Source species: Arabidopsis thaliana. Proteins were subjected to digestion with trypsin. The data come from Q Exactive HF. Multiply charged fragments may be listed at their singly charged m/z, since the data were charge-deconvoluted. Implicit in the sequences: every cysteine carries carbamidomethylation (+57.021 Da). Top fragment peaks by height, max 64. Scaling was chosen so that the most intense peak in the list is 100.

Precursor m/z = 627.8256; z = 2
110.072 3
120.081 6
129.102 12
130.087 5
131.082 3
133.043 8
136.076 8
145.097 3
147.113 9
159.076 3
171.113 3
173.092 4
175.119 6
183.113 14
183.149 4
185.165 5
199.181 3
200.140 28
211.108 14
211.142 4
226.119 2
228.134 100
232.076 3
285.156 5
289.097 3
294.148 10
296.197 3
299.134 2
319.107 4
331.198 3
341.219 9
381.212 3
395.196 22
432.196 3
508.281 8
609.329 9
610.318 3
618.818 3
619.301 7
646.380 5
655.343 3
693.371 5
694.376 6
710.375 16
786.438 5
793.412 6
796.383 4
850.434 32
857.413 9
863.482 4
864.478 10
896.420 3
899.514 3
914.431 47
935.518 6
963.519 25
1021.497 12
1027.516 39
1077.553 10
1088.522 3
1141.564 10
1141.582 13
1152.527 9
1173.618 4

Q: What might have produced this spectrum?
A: INLGM[Oxidation]TTLTM[Oxidation]K 99%

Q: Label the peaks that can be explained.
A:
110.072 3 ?
120.081 6 ?
129.102 12 y1-H2O
130.087 5 y1-NH3
131.082 3 ?
133.043 8 ?
136.076 8 ?
145.097 3 ?
147.113 9 y1
159.076 3 ?
171.113 3 int. LG
173.092 4 ?
175.119 6 ?
183.113 14 ?
183.149 4 ?
185.165 5 ?
199.181 3 ?
200.140 28 a2
211.108 14 b2-NH3
211.142 4 ?
226.119 2 ?
228.134 100 b2
232.076 3 ?
285.156 5 int. NLG
289.097 3 ?
294.148 10 y2
296.197 3 ?
299.134 2 ?
319.107 4 ?
331.198 3 y3-CH4SO
341.219 9 b3
381.212 3 b4-NH3
395.196 22 y3
432.196 3 ?
508.281 8 y4
609.329 9 y5
610.318 3 ?
618.818 3 parent-H2O²⁺
619.301 7 ?
646.380 5 y6-CH4SO
655.343 3 ?
693.371 5 ?
694.376 6 ?
710.375 16 y6
786.438 5 ?
793.412 6 y7-CH4SO
796.383 4 ?
850.434 32 y8-CH4SO
857.413 9 y7
863.482 4 ?
864.478 10 ?
896.420 3 y8-H2O
899.514 3 ?
914.431 47 y8
935.518 6 ?
963.519 25 y9-CH4SO
1021.497 12 ?
1027.516 39 y9
1077.553 10 ?
1088.522 3 ?
1141.564 10 y10
1141.582 13 ?
1152.527 9 ?
1173.618 4 ?

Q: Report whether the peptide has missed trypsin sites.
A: It has none.

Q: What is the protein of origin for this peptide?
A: Probable pre-mRNA-splicing factor ATP-dependent RNA helicase DEAH5 (At3g26560, Q38953), residues 873 to 883 (not unique: other genes encoding it, 2).

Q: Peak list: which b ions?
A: b2 and b3.